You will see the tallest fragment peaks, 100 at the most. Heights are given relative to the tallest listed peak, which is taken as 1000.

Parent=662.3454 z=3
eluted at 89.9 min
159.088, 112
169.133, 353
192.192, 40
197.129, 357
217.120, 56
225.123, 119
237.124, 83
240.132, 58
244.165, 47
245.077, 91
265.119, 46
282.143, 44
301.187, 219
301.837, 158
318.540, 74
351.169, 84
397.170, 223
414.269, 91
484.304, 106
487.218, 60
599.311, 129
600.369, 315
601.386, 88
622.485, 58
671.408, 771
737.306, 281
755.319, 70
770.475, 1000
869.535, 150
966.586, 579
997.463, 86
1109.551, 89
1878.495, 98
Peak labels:
770.475: y8
671.408: y7
966.586: y10
197.129: a2
600.369: y6
737.306: b7-H2O
397.170: b4
301.187: y3
869.535: y9
225.123: b2
245.077: int(DE)
414.269: y4
755.319: b7
244.165: y2
265.119: b3-NH3
282.143: b3
Assignment: (pyro)-QLGDEQTYTPVVASVIGPK
P(correct): 99%
Modifications: cyclisation to pyroglutamate on the N-terminus; Monoisotopic mass: 1984.0153 Da; Protein match: Amidase domain-containing protein (SMACR_06652, A0A8S8ZT50); Species: Sordaria macrospora; Neutral mass: 1984.014 Da; Residues the ladder does not order: Q1-L2, E5-T7, Y8-T9, S14-V15, P18-K19

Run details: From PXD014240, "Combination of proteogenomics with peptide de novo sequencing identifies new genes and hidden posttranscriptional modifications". The sample originates from Sordaria macrospora. Sample details: strain: R19027 (wild type); genotype: wild type; genome: PRJNA391581; material: mycelium; time: 7 days; medium: BMM liquid medium; method: trypsin digestion, pH 8. The enzyme used for digestion was trypsin.